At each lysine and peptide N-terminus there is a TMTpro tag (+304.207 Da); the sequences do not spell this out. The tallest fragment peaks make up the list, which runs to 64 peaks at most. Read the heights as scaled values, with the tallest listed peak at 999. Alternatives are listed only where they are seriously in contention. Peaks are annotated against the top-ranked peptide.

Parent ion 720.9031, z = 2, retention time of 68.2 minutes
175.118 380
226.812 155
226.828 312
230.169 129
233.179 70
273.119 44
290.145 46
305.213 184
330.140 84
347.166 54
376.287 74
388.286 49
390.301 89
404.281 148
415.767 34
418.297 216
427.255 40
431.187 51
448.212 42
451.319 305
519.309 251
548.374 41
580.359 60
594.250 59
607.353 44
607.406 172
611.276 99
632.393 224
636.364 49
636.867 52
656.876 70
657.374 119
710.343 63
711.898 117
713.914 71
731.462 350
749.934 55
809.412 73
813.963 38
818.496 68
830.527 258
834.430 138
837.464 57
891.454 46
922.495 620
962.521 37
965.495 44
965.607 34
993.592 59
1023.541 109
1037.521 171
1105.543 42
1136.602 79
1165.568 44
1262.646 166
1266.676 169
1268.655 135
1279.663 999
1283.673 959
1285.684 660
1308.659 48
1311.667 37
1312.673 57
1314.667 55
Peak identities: 175.12 is y1 +R; 290.15 is y2 +D; 347.17 is y3 +G; 448.21 is y4 +T; 611.28 is y5 +Y; 710.34 is y6 +V; 809.41 is y7 +V; 922.50 is y8 +L; 1037.52 is y9 +D; 404.28 is b1 +V; 519.31 is b2 +D; 632.39 is b3 +L; 731.46 is b4 +V; 830.53 is b5 +V; 993.59 is b6 +Y; 1266.68 is b9 +TGD; 273.12 is y2-NH3; 330.14 is y3-NH3; 431.19 is y4-NH3; 594.25 is y5-NH3; 376.29 is a1; 711.90 is prec-H2O++; 427.26 is int DLVV; 305.21 is whole tag
Top hit: VDLVVYTGDR
Conf.: confident
Lower-ranked matches: none close
Modified residues: only the fixed ones
Formula: C58[13C]7H106N14[15N]2O20
Mass error: -2.0 ppm
Bond coverage: 9 of 9
Observed mass: 1439.792 Da

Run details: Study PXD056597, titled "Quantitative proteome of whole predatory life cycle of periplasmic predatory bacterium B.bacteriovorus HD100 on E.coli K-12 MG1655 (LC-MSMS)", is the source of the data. The sample was sourced from Bdellovibrio bacteriovorus HD100. The sample: strain: HD100 and K-12 MG1655; material: cell pellet; genotype: wild type; medium: Ca/HEPES buffer. Enzyme: trypsin. Acquisition was done on Orbitrap Fusion Lumos.